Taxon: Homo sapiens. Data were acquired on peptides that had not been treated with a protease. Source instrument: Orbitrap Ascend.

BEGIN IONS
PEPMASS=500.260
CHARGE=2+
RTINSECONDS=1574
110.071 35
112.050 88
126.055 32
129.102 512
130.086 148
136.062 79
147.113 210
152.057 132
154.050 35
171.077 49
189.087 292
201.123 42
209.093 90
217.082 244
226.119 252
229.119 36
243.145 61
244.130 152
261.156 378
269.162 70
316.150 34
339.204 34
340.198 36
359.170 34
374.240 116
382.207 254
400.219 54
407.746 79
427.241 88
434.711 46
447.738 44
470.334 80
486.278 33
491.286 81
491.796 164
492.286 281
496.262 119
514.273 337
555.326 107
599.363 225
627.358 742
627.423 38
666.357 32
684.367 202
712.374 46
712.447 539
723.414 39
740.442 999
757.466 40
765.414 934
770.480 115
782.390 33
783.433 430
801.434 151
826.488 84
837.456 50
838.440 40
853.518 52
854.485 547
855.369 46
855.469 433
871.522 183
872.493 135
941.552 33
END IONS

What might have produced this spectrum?
SEVESKAHL (firm, 99%)

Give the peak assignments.
110.071 (immonium H); 189.087 (a2); 217.082 (b2); 269.162 (y2); 316.150 (b3); 340.198 (y3); 434.711 (b8++); 447.738 (y8-H2O++); 555.326 (y5); 666.357 (y6-H2O); 684.367 (y6); 783.433 (y7)

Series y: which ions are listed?
y2, y3, y5, y6 and y7.

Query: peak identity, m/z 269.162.
Peak at m/z 269.162, assigned y2: the last 2 residues (HL), charge 1+.

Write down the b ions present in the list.
b2, b3 and b8.

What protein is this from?
Active breakpoint cluster region-related protein (ABR, Q12979), residues 808 to 816.